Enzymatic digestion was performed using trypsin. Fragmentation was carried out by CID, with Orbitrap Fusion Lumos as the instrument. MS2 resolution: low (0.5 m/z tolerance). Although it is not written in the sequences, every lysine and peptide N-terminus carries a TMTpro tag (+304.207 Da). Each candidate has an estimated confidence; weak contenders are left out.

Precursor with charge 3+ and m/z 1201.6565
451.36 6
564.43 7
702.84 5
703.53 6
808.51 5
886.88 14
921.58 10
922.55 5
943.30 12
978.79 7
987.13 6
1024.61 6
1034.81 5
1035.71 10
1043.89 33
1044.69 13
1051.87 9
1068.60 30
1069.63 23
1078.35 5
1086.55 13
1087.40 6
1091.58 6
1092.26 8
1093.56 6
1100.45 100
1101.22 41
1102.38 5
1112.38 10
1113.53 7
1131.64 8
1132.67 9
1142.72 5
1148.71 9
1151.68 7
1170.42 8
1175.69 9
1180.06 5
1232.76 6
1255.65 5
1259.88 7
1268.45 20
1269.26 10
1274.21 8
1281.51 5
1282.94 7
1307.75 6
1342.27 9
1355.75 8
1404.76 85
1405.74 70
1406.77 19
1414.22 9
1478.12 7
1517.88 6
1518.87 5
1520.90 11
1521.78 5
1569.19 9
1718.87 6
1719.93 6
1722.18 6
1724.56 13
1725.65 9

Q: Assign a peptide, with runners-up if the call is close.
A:
  NFQNIFPPSATLHLSNIPPSVSEEDLK | 0.90

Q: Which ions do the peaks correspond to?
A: 451.36 = y1, 564.43 = y2, 702.84 = y10++, 886.88 = b13++, 921.58 = b5, 922.55 = b5 M+1, 943.30 = b14++, 1024.61 = y6, 1043.89 = b16++, 1068.60 = b6, 1069.63 = b6 M+1, 1092.26 = y17++, 1100.45 = b17++, 1148.71 = b18++ or b7-NH3, 1268.45 = y21++, 1307.75 = y9, 1404.76 = y10, 1405.74 = y10 M+1, 1517.88 = y11, 1518.87 = y11 M+1, 1718.87 = y13, 1719.93 = y13 M+1

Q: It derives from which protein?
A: Polypyrimidine tract-binding protein 1 (PTBP1, P26599), residues 471 to 497.

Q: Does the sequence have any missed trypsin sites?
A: No site was missed.

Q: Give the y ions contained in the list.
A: y1, y2, y6, y9, y10, y11, y13, y17 and y21.